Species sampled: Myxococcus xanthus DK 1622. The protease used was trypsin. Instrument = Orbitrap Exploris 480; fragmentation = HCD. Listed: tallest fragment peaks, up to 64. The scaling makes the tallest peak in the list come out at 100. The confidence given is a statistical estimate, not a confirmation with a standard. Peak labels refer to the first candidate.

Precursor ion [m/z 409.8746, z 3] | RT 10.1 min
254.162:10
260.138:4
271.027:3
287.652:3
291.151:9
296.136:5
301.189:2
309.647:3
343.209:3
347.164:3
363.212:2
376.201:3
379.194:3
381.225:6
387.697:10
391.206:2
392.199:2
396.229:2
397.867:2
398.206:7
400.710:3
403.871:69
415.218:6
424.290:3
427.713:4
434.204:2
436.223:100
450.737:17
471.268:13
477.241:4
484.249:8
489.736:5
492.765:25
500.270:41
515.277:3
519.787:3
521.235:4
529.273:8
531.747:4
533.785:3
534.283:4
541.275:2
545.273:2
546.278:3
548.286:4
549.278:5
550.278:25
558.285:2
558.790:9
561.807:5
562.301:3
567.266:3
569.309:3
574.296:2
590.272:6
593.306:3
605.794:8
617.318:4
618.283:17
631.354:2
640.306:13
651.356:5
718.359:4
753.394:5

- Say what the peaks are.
  347.164: y3+ +DGR, 434.204: y4+ +S, 521.235: y5+ +S, 618.283: y6+ +P, 309.647: y6++, 387.697: y7++ +R, 436.223: y8++ +P, 291.151: y8+++, 492.765: y9++ +L, 550.278: y10++ +D, 427.713: y8-NH3++, 484.249: y9-NH3++, 541.275: y10-H2O++, 593.306: b5-NH3+, 489.736: b9-H2O++, 403.871: p-H2O+++, 254.162: int PR, 640.306: int PRPSSD

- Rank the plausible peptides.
  1. QDLPRPSSDGR [99%]